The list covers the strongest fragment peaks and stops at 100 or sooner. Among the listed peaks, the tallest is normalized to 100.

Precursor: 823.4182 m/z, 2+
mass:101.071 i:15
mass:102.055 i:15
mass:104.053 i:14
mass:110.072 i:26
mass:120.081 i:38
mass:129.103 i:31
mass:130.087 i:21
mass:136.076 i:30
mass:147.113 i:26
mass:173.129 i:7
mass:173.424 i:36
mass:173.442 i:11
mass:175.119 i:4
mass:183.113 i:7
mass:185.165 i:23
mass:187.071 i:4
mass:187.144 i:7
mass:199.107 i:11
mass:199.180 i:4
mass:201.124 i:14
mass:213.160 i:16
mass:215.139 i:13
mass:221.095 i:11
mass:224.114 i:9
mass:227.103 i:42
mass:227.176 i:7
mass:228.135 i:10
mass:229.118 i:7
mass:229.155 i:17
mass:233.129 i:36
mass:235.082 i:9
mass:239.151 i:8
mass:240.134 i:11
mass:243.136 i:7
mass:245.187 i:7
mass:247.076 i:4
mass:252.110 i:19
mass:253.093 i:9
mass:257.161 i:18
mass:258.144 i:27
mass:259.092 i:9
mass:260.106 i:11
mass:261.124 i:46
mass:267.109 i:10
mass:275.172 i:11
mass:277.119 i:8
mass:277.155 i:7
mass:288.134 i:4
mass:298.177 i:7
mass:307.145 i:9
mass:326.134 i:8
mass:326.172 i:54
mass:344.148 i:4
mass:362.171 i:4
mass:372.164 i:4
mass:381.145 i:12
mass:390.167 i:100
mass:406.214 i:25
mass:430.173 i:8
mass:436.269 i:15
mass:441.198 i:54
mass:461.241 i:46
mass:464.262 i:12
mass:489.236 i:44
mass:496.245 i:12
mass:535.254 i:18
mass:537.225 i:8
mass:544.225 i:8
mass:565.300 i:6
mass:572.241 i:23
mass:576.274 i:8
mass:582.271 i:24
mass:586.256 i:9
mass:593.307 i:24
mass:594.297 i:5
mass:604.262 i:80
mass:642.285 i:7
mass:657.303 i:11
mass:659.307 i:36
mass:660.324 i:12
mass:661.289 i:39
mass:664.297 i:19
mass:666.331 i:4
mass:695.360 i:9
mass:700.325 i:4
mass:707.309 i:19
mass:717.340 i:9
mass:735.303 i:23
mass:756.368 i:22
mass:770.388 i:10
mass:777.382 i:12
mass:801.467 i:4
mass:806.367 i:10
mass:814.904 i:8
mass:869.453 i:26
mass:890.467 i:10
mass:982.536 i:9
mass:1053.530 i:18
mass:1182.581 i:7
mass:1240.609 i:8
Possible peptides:
#1 VLNHEYLIEEMQK (confident, 99%)
PTMs: none; Share of listed intensity explained: 31%; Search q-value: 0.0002; Order not shown by the fragments: V1-L2
Fragment annotation:
Imm-Q 101.07
Imm-E 102.06
Imm-M 104.05
Imm-H 110.07
y1-H2O 129.10
y1-NH3 130.09
Imm-Y 136.08
y1 147.11
a2 185.17
b2 213.16
y2-H2O 257.16
y2-NH3 258.14
y2 275.17
y3 406.21
int HEY 430.17
a4 436.27
b4 464.26
y4 535.25
b5-NH3 576.27
b5 593.31
y10++ 660.32
y5 664.30
y11++ 717.34
b6 756.37
y6 777.38
prec-NH3++ 814.90
b7 869.45
y7 890.47
b8 982.54
y8 1053.53
y9 1182.58

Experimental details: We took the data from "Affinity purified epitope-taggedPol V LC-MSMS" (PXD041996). The specimen is from Arabidopsis thaliana. Sample details: strain: T87 cell line; material: cultured cells; genotype: stably expressing 3xFLAG-10xHis-NRPE1 and GFP; extract: anti-FLAG affinity purified Pol V complex; medium: JPL3 medium. Enzymatic digestion was performed using trypsin. Spectra from Q Exactive, fragmentation method HCD.